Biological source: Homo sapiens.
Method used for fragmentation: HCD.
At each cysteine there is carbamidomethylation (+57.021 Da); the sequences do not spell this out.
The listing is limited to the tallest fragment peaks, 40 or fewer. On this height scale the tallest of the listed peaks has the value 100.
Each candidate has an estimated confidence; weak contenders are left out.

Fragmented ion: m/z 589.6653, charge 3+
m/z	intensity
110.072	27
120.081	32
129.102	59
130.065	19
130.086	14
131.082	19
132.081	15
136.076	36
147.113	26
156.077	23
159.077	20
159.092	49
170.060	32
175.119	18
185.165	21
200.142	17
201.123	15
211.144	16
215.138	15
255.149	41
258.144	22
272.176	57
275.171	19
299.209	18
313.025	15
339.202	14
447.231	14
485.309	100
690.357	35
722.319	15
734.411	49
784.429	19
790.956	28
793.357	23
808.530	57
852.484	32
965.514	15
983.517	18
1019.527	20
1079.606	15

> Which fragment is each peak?
147.113: y(1) +K, 275.171: y(2) +Q, 485.309: y(4) +PL, 808.530: y(7) +PLI, 734.411: y(13)^2, 790.956: y(14)^2 +L, 129.102: y(1)-18, 130.086: y(1)-17, 258.144: y(2)-17, 272.176: a(2), 201.123: int LS, 211.144: int PL, 339.202: int PLQ, 159.092: immonium W

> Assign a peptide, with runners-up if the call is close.
WLSDNQSKPLIPLQK (almost certain)

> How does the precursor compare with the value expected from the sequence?
The deviation from the calculated m/z of 589.6648 is +0.8 ppm.

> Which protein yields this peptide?
Erbin (ERBIN, Q96RT1), residues 397 to 411.

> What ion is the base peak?
m/z 485.309 is identified as y(4), representing the last 4 residues (PLQK), charge 1+.

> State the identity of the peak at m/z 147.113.
For m/z 147.113, the assignment is y(1): the last residue (K), charge 1+.